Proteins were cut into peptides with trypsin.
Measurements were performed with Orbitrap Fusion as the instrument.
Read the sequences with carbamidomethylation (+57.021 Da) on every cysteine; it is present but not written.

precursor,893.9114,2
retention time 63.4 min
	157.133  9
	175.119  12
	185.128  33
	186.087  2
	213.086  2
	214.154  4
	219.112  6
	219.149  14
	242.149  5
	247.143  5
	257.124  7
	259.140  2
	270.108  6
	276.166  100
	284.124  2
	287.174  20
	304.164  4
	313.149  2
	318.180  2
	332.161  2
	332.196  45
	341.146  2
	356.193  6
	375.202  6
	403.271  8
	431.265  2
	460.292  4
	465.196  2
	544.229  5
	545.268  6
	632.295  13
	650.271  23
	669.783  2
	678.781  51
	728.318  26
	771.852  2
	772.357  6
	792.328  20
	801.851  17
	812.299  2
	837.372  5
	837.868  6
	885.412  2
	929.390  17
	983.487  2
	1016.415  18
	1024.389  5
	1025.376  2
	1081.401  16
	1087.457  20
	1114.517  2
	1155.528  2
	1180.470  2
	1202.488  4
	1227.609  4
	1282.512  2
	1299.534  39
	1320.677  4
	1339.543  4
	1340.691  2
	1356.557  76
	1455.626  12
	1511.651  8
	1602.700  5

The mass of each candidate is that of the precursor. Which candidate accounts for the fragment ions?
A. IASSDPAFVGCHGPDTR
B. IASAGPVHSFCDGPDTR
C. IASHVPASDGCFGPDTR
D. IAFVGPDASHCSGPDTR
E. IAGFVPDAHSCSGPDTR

D
The b and y ions that match come to 8 for A, 8 for B, 8 for C, 25 for D and 18 for E.

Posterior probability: 99%
Interpreted peaks: 276.166 [y2] | 1356.557 [y13] | 678.781 [y13^2] | 332.196 [b3] | 1299.534 [y12] | 185.128 [b2] | 728.318 [y14^2] | 650.271 [y12^2] | 1087.457 [y10] | 792.328 [y7] | 1016.415 [y9] | 801.851 [y15^2] | 929.390 [y8] | 219.149 [internal FV-CO] | 632.295 [y6] | 175.119 [y1] | 1455.626 [y14] | 157.133 [a2] | 1511.651 [b15] | 403.271 [a4] | 545.268 [y5] | 837.868 [y16^2+i] | 375.202 [internal AFVG] | 270.108 [internal GPD] | 219.112 [internal AF] | 544.229 [y10^2] | 247.143 [internal FV] | 837.372 [y16^2] | 1602.700 [y15] | 304.164 [internal FVG] | 1202.488 [y11] | 1339.543 [y13-NH3] | 318.180 [internal AFV] | 669.783 [y13-H2O^2] | 341.146 [internal GPDA] | 213.086 [internal PD] | 1282.512 [y12-NH3] | 284.124 [internal PDA] | 1155.528 [b11] | 259.140 [y2-NH3] | 465.196 [y8^2] | 431.265 [b4]